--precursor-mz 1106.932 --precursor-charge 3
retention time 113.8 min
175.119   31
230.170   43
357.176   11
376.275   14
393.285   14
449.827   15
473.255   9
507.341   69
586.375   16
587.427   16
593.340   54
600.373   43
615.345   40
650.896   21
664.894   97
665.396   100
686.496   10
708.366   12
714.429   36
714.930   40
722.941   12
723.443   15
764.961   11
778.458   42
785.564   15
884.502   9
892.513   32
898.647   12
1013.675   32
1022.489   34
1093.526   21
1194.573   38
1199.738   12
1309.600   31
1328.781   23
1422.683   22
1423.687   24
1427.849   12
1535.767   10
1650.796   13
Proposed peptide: [TMT6plex]-K[TMT6plex]VVLDGEEVQIDILDTAGQEDYAAIR (confidence 99%)
Molecular formula: C140[13C]8H242N34[15N]2O49
Bonds covered: 19 of 25
Taxon: Drosophila melanogaster
Order not shown by the fragments: G6-E7, G18-E20, Y22-I25
Peaks accounted for:
175.119	y1
593.340	y5
708.366	y6
1022.489	y9
1093.526	y10
1194.573	y11
1309.600	y12
1422.683	y13
1535.767	y14
1650.796	y15
587.427	b1
686.496	b2
785.564	b3
393.285	b3^2+
898.647	b4
449.827	b4^2+
1013.675	b5
507.341	b5^2+
1199.738	b7
600.373	b7^2+
1328.781	b8
664.894	b8^2+
1427.849	b9
714.429	b9^2+
778.458	b10^2+
892.513	b12^2+
357.176	int. EVQ
230.170	intact tag
665.396	b8^2+ isotope
714.930	b9^2+ isotope
1423.687	y13 isotope

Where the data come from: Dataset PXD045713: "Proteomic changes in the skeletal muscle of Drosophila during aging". Origin (species): Drosophila melanogaster. Sample conditions: run type: fraction series; strain: w1118; material: thorax (skeletal muscle), male; mixed conditions: age 1 week and 8 weeks; fraction: 12. The proteins underwent trypsin digestion. The peptide ions were fragmented by HCD; the mass spectrometer was Orbitrap Fusion.